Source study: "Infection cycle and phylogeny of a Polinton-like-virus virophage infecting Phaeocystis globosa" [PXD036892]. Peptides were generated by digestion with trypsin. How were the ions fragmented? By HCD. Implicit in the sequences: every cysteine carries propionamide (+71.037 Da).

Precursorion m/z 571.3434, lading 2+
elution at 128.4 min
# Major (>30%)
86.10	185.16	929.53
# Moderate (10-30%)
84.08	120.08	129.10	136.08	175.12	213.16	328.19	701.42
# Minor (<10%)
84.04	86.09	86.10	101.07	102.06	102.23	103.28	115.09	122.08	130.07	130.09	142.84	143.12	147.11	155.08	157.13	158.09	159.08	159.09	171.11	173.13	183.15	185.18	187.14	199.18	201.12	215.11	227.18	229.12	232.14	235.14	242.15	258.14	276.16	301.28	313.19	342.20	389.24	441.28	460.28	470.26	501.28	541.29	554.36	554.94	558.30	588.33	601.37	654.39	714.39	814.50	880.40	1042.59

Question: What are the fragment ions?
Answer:
84.04 → imm. E-H2O
84.08 → imm. K-NH3
86.10 → imm. L/I
101.07 → imm. Q
102.06 → imm. E
129.10 → y1-H2O+
130.09 → y1-NH3+
147.11 → y1+
185.16 → a2+
199.18 → internal LL-CO
201.12 → internal ID-CO
213.16 → b2+
227.18 → internal LL
229.12 → internal ID
242.15 → internal LQ
258.14 → y2-H2O+
276.16 → y2+
313.19 → internal LQA
328.19 → b3+
342.20 → y6-H2O++
389.24 → y3+
441.28 → b4+
460.28 → y4+
470.26 → internal DLLQ
554.36 → b5+
588.33 → y5+
701.42 → y6+
814.50 → y7+
929.53 → y8+

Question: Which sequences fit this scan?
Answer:
  VIDLLQALEK - almost certain